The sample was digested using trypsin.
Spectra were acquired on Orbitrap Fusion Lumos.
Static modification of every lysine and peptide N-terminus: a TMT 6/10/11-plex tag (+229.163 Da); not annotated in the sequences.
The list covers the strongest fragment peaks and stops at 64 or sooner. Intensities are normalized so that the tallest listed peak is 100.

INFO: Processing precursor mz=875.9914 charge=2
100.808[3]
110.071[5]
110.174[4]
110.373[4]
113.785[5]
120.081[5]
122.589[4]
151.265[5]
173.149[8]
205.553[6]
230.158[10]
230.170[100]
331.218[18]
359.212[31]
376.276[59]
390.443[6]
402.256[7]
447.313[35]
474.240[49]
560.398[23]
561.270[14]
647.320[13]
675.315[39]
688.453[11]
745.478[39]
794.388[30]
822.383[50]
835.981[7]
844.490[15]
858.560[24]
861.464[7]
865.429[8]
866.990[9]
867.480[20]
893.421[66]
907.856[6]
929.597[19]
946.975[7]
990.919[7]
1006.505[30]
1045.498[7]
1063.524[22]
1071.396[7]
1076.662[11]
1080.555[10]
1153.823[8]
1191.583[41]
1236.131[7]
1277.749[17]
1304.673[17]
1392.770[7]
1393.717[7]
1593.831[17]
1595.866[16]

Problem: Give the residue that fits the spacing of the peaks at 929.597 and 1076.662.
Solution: Between the peaks lies a gap of 147.065, matching phenylalanine (F), for which the residue mass is 147.068.

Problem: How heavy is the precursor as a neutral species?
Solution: With 1.00728 as the proton mass, (m/z − 1.00728) × 2 = 1749.968 Da.

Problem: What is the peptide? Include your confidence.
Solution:
1) EDSNFALGQLAK: secure

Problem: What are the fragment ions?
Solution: y1 (376.276) | y2 (447.313) | y3 (560.398) | y4 (688.453) | y5 (745.478) | y6 (858.560) | y7 (929.597) | y8 (1076.662) | y10 (1277.749) | y11 (1392.770) | b1 (359.212) | b2 (474.240) | b3 (561.270) | b4 (675.315) | b5 (822.383) | b6 (893.421) | b7 (1006.505) | b8 (1063.524) | b9 (1191.583) | b10 (1304.673) | a1 (331.218) | a4 (647.320) | a5 (794.388) | a6 (865.429) | precursor-H2O++ (866.990) | precursor-NH3++ (867.480) | F immonium (120.081) | whole tag (230.170)